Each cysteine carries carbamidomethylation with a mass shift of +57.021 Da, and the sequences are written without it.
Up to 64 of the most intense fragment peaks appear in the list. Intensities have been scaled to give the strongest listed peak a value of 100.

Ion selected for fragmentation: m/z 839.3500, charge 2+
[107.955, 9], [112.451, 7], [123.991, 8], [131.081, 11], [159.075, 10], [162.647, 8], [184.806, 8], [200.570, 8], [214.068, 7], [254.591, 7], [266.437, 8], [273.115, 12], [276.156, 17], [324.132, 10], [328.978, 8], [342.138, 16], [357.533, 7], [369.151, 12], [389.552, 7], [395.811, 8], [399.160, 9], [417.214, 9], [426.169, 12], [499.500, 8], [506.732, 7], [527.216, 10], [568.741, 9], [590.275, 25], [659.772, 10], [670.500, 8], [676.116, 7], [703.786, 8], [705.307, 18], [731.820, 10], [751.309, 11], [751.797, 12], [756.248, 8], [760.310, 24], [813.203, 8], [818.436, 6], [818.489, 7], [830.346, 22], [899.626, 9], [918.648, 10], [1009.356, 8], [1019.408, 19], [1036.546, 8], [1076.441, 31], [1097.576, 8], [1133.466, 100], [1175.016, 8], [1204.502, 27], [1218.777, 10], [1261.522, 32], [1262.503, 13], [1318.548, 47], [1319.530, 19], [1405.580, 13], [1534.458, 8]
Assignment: SAGGSGGAGGGEQN[+0.9840]GQEEK (confidence 0.98)
Intensity explained: 59%; Cleavages seen: 11 of 18; Organism: Homo sapiens; Precursor neutral mass: 1676.685 Da; Order not fixed by the main ion series: S1-A2, G11-Q13, G15-E17, E18-K19
Assigned peaks: y2 at 276.16; y5 at 590.28; y6 at 705.31; y9 at 1019.41; y10 at 1076.44; y11 at 1133.47; y12 at 1204.50; y13 at 1261.52; y14 at 1318.55; y14^2+ at 659.77; y15 at 1405.58; y17^2+ at 760.31; b2 at 159.08; b4 at 273.12; y17-H2O^2+ at 751.31; y17-NH3^2+ at 751.80; b5-H2O at 342.14; b6-H2O at 399.16; b8-H2O at 527.22; a2 at 131.08; parent-H2O^2+ at 830.35

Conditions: This one is from Homo sapiens. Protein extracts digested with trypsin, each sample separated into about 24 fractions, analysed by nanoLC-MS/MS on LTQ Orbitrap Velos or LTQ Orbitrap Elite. Protein digestion was performed with trypsin. Fragment ions were generated by HCD.